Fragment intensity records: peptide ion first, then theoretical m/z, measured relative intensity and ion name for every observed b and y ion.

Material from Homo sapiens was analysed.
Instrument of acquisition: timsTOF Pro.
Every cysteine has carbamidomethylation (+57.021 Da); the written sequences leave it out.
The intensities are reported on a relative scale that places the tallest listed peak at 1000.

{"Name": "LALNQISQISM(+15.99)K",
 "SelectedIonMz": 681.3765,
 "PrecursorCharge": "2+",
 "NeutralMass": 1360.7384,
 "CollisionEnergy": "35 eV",
 "peakList": {"294.148": [241, "y(2)"], "298.213": [175, "b(3)"], "381.180": [1000, "y(3)"], "412.255": [248, "b(4)"], "494.264": [318, "y(4)"], "540.314": [347, "b(5)"], "622.323": [230, "y(5)"], "653.398": [288, "b(6)"], "709.355": [584, "y(6)"], "740.430": [234, "b(7)"], "822.439": [851, "y(7)"], "868.489": [135, "b(8)"], "950.498": [102, "y(8)"], "981.573": [102, "b(9)"], "1064.541": [106, "y(9)"], "1068.605": [139, "b(10)"], "1177.625": [99, "y(10)"], "1248.662": [226, "y(11)"]}}

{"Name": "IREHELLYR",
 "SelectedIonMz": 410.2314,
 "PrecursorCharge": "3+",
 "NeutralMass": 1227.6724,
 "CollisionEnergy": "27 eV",
 "peakList": {"268.651": [363, "b(4)^2"], "270.192": [239, "b(2)"], "333.172": [476, "b(5)^2"], "338.182": [510, "y(2)"], "389.714": [211, "b(6)^2"], "399.235": [389, "b(3)"], "451.266": [411, "y(3)"], "536.294": [924, "b(4)"], "558.301": [335, "y(8)^2"], "564.350": [1000, "y(4)"], "665.337": [327, "b(5)"], "693.393": [296, "y(5)"], "778.421": [183, "b(6)"], "830.452": [118, "y(6)"], "959.495": [115, "y(7)"]}}

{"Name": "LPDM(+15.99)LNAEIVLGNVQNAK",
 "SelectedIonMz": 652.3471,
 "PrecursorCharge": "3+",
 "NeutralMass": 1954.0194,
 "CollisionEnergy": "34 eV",
 "peakList": {"326.171": [199, "b(3)"], "332.193": [316, "y(3)"], "460.251": [339, "y(4)"], "473.206": [271, "b(4)"], "559.320": [265, "y(5)"], "586.291": [225, "b(5)"], "673.363": [151, "y(6)"], "700.333": [131, "b(6)"], "730.384": [1000, "y(7)"], "771.371": [236, "b(7)"], "843.468": [410, "y(8)"], "900.413": [396, "b(8)"], "921.475": [140, "y(17)^2"], "942.537": [125, "y(9)"], "1013.497": [168, "b(9)"], "1112.566": [31, "b(10)"], "1225.650": [31, "b(11)"]}}

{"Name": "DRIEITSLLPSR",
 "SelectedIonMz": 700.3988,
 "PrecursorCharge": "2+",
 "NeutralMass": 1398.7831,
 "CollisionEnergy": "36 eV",
 "peakList": {"272.135": [626, "b(2)"], "359.204": [1000, "y(3)"], "385.219": [653, "b(3)"], "472.288": [560, "y(4)"], "514.262": [493, "b(4)"], "585.372": [427, "y(5)"], "627.346": [613, "b(5)"], "672.404": [360, "y(6)"], "728.394": [573, "b(6)"], "773.452": [653, "y(7)"], "815.426": [307, "b(7)"], "886.536": [787, "y(8)"], "928.510": [626, "b(8)"], "1015.578": [573, "y(9)"], "1041.594": [280, "b(9)"], "1128.662": [840, "y(10)"], "1225.679": [133, "b(11)"]}}

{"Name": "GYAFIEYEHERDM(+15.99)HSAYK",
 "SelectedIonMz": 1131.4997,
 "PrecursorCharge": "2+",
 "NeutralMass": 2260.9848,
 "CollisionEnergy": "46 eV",
 "peakList": {"221.092": [970, "b(2)"], "292.129": [552, "b(3)"], "381.213": [716, "y(3)"], "439.198": [328, "b(4)"], "468.245": [866, "y(4)"], "552.282": [537, "b(5)"], "605.304": [1000, "y(5)"], "681.324": [1000, "b(6)"], "752.340": [403, "y(6)"], "867.367": [911, "y(7)"], "1152.510": [373, "y(9)"], "1239.532": [194, "b(10)"], "1289.569": [373, "y(10)"]}}

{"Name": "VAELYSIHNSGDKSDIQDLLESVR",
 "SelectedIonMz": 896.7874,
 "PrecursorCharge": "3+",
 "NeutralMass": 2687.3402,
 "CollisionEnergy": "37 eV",
 "peakList": {"300.155": [593, "b(3)"], "361.219": [126, "y(3)"], "413.239": [434, "b(4)"], "480.261": [291, "y(8)^2"], "490.262": [319, "y(4)"], "576.303": [505, "b(5)"], "603.346": [258, "y(5)"], "663.335": [247, "b(6)"], "701.880": [324, "y(12)^2"], "707.852": [231, "b(13)^2"], "716.430": [258, "y(6)"], "751.368": [401, "b(14)^2"], "776.419": [192, "b(7)"], "787.905": [198, "y(14)^2"], "808.881": [286, "b(15)^2"], "831.421": [374, "y(15)^2"], "831.457": [231, "y(7)"], "865.423": [335, "b(16)^2"], "888.442": [220, "y(16)^2"], "913.478": [55, "b(8)"], "929.453": [313, "b(17)^2"], "956.972": [1000, "y(17)^2"], "959.516": [253, "y(8)"], "986.966": [126, "b(18)^2"], "1013.514": [132, "y(18)^2"], "1043.508": [363, "b(19)^2"], "1057.030": [335, "y(19)^2"], "1100.050": [269, "b(20)^2"], "1114.553": [330, "b(10)"], "1138.561": [313, "y(20)^2"], "1187.627": [275, "y(10)"], "1195.103": [132, "y(21)^2"], "1257.622": [330, "b(23)^2"], "1259.625": [368, "y(22)^2"], "1274.659": [66, "y(11)"]}}

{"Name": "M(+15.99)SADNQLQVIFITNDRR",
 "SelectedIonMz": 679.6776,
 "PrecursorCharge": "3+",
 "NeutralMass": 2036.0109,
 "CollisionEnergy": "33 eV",
 "peakList": {"235.075": [246, "b(2)"], "306.112": [207, "b(3)"], "331.220": [215, "y(2)"], "421.139": [395, "b(4)"], "446.247": [246, "y(3)"], "461.249": [94, "y(7)^2"], "517.791": [457, "y(8)^2"], "535.182": [270, "b(5)"], "567.325": [445, "y(9)^2"], "631.354": [473, "y(10)^2"], "661.338": [348, "y(5)"], "663.240": [180, "b(6)"], "687.896": [1000, "y(11)^2"], "751.926": [188, "y(12)^2"], "776.324": [172, "b(7)"], "808.947": [781, "y(13)^2"], "866.460": [879, "y(14)^2"], "901.979": [406, "y(15)^2"], "904.383": [82, "b(8)"], "921.490": [207, "y(7)"], "931.957": [191, "b(16)^2"], "945.495": [727, "y(16)^2"], "1003.451": [109, "b(9)"], "1034.574": [246, "y(8)"], "1133.643": [180, "y(9)"], "1261.701": [199, "y(10)"]}}

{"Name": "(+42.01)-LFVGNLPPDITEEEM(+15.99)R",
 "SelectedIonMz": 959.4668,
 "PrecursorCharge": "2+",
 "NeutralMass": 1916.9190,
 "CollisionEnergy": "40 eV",
 "peakList": {"303.170": [411, "b(2)"], "402.239": [216, "b(3)"], "459.260": [368, "b(4)"], "573.303": [932, "b(5)"], "580.240": [226, "y(4)"], "686.387": [1000, "b(6)"], "810.330": [153, "y(6)"], "923.414": [342, "y(7)"], "1135.494": [279, "y(9)"], "1232.546": [469, "y(10)"]}}

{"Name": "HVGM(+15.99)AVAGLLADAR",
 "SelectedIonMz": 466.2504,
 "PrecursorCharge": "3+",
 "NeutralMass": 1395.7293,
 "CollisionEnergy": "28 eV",
 "peakList": {"246.156": [335, "y(2)"], "273.156": [466, "y(5)^2"], "294.156": [249, "b(3)"], "306.152": [59, "b(6)^2"], "361.183": [249, "y(3)"], "432.220": [973, "y(4)"], "441.191": [814, "b(4)"], "512.229": [751, "b(5)"], "545.304": [1000, "y(5)"], "576.298": [262, "b(12)^2"], "611.297": [557, "b(6)"], "630.342": [199, "y(13)^2"], "658.388": [186, "y(6)"], "682.334": [118, "b(7)"], "715.410": [928, "y(7)"], "739.356": [430, "b(8)"], "786.447": [715, "y(8)"], "852.440": [127, "b(9)"]}}